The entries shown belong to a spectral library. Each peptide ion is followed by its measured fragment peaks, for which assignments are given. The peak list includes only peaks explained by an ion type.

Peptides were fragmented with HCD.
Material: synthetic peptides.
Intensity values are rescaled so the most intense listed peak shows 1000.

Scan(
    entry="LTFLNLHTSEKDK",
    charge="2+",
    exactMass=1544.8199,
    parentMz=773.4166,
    peak_list={120.081: (1000, "Imm-F"), 129.102: (601, "y1-H2O"), 344.196: (531, "b3-H2O"), 844.413: (438, "y7"), 707.355: (397, "y6"), 262.139: (305, "y2"), 187.144: (304, "a2"), 215.138: (301, "b2"), 197.128: (264, "b2-H2O"), 1071.541: (259, "y9"), 606.307: (233, "y5"), 221.128: (229, "internal TF-CO"), 233.164: (224, "internal FL-CO"), 249.122: (217, "internal TF"), 147.113: (212, "y1"), 239.114: (207, "internal HT"), 110.071: (198, "Imm-H"), 957.500: (181, "y8"), 228.134: (152, "internal LN"), 375.202: (151, "internal FLN"), 390.236: (143, "y3"), 826.407: (137, "y7-H2O"), 130.086: (135, "y1-NH3"), 1184.625: (134, "y10"), 261.159: (121, "internal FL"), 365.192: (109, "internal NLH"), 362.208: (106, "b3"), 1054.520: (83, "y9-NH3"), 666.350: (81, "y11²⁺"), 519.275: (81, "y4"), 460.206: (80, "internal SEKD"), 251.150: (78, "internal LH"), 455.189: (77, "internal HTSE"), 1053.531: (76, "y9-H2O"), 466.237: (71, "internal NLHT"), 689.345: (69, "y6-H2O"), 244.129: (65, "y2-H2O"), 589.332: (60, "b5"), 592.816: (55, "y10²⁺"), 372.223: (53, "y3-H2O"), 584.299: (52, "y10-NH3²⁺"), 200.138: (49, "internal LN-CO"), 939.488: (47, "y8-H2O")}
)
Conf.: very strong, 99%

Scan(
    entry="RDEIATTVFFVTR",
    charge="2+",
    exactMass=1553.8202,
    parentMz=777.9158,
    peak_list={769.404: (1000, "precursor-NH3²⁺"), 768.900: (310, "precursor-H2O²⁺"), 175.119: (141, "y1"), 272.130: (125, "b2"), 401.177: (94, "b3"), 1154.658: (84, "y10"), 1283.694: (73, "y11"), 1380.722: (65, "b12"), 1398.728: (63, "y12"), 1033.524: (52, "b9"), 120.081: (50, "Imm-F"), 1180.593: (49, "b10"), 1381.708: (44, "y12-NH3"), 886.464: (44, "b8"), 259.140: (40, "y2-NH3"), 517.269: (39, "b9²⁺"), 1041.568: (39, "y9"), 1279.677: (39, "b11"), 590.806: (31, "b10²⁺"), 157.108: (31, "y1-H2O"), 970.528: (25, "y8"), 585.295: (24, "b5"), 434.727: (23, "b8-H2O²⁺")}
)
Conf.: very strong, 99%

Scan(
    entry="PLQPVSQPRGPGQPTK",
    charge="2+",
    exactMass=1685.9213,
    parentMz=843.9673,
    peak_list={1348.732: (1000, "y13"), 339.202: (568, "b3"), 674.870: (551, "y13²⁺"), 730.386: (359, "y14-NH3²⁺"), 738.899: (306, "y14²⁺"), 937.520: (257, "y9"), 835.456: (235, "precursor-NH3²⁺"), 729.893: (212, "y14-H2O²⁺"), 1342.720: (191, "b13"), 1152.611: (182, "y11"), 345.213: (164, "y3"), 211.144: (130, "b2"), 834.963: (125, "precursor-H2O²⁺"), 795.441: (103, "y15²⁺"), 183.149: (97, "a2"), 101.071: (55, "Imm-Q"), 1065.579: (54, "y10"), 770.914: (52, "b15²⁺"), 750.417: (49, "b7"), 1251.675: (44, "y12"), 311.207: (41, "a3"), 535.324: (40, "b5"), 671.866: (40, "b13²⁺"), 1476.789: (39, "y14"), 1331.704: (36, "y13-NH3"), 684.367: (32, "y7"), 321.191: (30, "b3-H2O"), 1330.725: (26, "y13-H2O"), 622.355: (23, "b6"), 666.358: (23, "y7-H2O"), 665.858: (22, "y13-H2O²⁺"), 1003.568: (21, "b9"), 436.255: (21, "b4"), 1060.587: (19, "b10"), 732.404: (18, "b7-H2O"), 1214.661: (16, "b12"), 576.811: (16, "y11²⁺"), 507.329: (16, "a5"), 1048.560: (15, "y10-NH3"), 412.220: (14, "y8-NH3²⁺"), 325.187: (14, "internal QPV"), 242.150: (13, "internal LQ"), 920.495: (12, "y9-NH3"), 761.911: (12, "b15-H2O²⁺"), 147.113: (11, "y1"), 129.102: (11, "y1-H2O"), 822.452: (11, "y8-H2O"), 1325.703: (10, "b13-NH3")}
)
Conf.: very strong, 99%

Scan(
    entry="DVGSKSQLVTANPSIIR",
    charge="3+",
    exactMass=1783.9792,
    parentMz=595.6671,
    peak_list={585.372: (1000, "y5"), 871.500: (791, "y8"), 187.108: (622, "a2"), 699.415: (603, "y6"), 815.426: (581, "b8"), 785.948: (445, "y15²⁺"), 770.456: (348, "y7"), 293.190: (285, "y5²⁺"), 508.274: (282, "b10²⁺"), 702.340: (271, "b7"), 215.103: (264, "b2"), 914.493: (219, "b9"), 499.267: (168, "b10-H2O²⁺"), 175.119: (166, "y1"), 408.216: (147, "b8²⁺"), 777.443: (137, "y15-NH3²⁺"), 970.564: (108, "y9"), 488.319: (103, "y4")}
)
Conf.: very strong, 99%